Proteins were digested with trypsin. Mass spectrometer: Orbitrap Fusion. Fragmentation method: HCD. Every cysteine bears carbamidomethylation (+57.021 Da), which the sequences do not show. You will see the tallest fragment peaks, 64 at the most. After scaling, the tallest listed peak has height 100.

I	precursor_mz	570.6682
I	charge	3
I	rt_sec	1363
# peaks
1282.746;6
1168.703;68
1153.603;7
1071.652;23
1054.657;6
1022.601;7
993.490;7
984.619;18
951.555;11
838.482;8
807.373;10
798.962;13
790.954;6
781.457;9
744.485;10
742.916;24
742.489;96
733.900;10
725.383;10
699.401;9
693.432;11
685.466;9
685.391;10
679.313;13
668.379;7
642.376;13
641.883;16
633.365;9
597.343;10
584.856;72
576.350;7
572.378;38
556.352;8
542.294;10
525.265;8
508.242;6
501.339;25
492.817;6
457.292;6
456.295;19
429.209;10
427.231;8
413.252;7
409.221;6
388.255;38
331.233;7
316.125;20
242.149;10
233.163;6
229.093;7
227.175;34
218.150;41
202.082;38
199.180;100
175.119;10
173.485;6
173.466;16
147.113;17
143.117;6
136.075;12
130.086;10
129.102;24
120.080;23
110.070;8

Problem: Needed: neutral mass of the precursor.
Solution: 1708.983 Da, found by subtracting 1.00728 from the m/z and multiplying the difference by 3.

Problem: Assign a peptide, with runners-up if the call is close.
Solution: ILSNNPSK[+114.0429]GLALGIAK
Estimated probability: 99%
Other possibilities: none in contention

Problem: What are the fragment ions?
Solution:
129.102	y1-H2O
130.086	y1-NH3
147.113	y1
199.180	a2
202.082	SN internal
218.150	y2
227.175	b2
229.093	NN internal
242.149	GLA internal
316.125	SNN internal
331.233	y3
388.255	y4
409.221	PSK[+114.0429]-H2O internal
413.252	K[+114.0429]GL internal
427.231	PSK[+114.0429] internal
429.209	LSNN internal
492.817	y9++
501.339	y5
525.265	b5-NH3
542.294	b5
572.378	y6
584.856	y11++
633.365	y12-NH3++
641.883	y12++
685.466	y7
733.900	y14-NH3++
742.489	y8
798.962	y15++
984.619	y9
1071.652	y10
1168.703	y11
1282.746	y12